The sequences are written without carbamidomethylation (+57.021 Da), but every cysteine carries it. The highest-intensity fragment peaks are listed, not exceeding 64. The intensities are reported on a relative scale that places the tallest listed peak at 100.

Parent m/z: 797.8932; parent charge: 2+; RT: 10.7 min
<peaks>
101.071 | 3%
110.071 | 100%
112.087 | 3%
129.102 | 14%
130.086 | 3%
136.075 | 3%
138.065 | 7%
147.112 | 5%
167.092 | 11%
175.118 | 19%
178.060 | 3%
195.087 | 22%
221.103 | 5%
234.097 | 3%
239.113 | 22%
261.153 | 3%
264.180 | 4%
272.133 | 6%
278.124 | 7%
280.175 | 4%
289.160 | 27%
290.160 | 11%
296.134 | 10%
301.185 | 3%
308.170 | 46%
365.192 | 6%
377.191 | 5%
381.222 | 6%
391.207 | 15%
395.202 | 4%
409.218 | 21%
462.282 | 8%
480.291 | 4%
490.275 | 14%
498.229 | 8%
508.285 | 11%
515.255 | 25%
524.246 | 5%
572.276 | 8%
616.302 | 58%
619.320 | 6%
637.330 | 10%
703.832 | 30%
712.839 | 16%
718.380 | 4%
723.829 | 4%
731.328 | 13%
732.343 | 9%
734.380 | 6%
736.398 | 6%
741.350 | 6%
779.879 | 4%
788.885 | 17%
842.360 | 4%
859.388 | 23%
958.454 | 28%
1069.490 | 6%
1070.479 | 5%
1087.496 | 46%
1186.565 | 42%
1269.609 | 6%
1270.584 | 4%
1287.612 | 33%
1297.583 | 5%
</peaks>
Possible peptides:
1. IGHTVEVQDTPENR (0.99)
Mods: none | Elemental formula: C66H107N21O25 | Mass error: -1.8 ppm | Explained intensity: 89% | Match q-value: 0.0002 | Measured neutral mass: 1593.772 Da
Assigned peaks: 175.118 = y(1), 289.160 = y(2), 515.255 = y(4), 616.302 = y(5), 731.328 = y(6), 859.388 = y(7), 958.454 = y(8), 1087.496 = y(9), 1186.565 = y(10), 1287.612 = y(11), 712.839 = y(12) 2+, 741.350 = y(13) 2+, 308.170 = b(3), 409.218 = b(4), 508.285 = b(5), 637.330 = b(6), 736.398 = b(7), 272.133 = y(2)-NH3, 498.229 = y(4)-NH3, 842.360 = y(7)-NH3, 1069.490 = y(9)-H2O, 1070.479 = y(9)-NH3, 1269.609 = y(11)-H2O, 1270.584 = y(11)-NH3, 703.832 = y(12)-H2O 2+, 732.343 = y(13)-H2O 2+, 290.160 = b(3)-H2O, 391.207 = b(4)-H2O, 490.275 = b(5)-H2O, 619.320 = b(6)-H2O, 718.380 = b(7)-H2O, 280.175 = a(3), 381.222 = a(4), 480.291 = a(5), 788.885 = precursor-H2O 2+, 167.092 = internal-GH-CO, 195.087 = internal-GH, 221.103 = internal-HT-H2O, 239.113 = internal-HT, 278.124 = internal-GHT-H2O, 296.134 = internal-GHT, 395.202 = internal-GHTV, 101.071 = imm Q, 110.071 = imm H, 112.087 = imm R-NH3

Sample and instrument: Enzymatic digestion was performed using trypsin. The peptide ions were fragmented by HCD; the mass spectrometer was Q Exactive HF.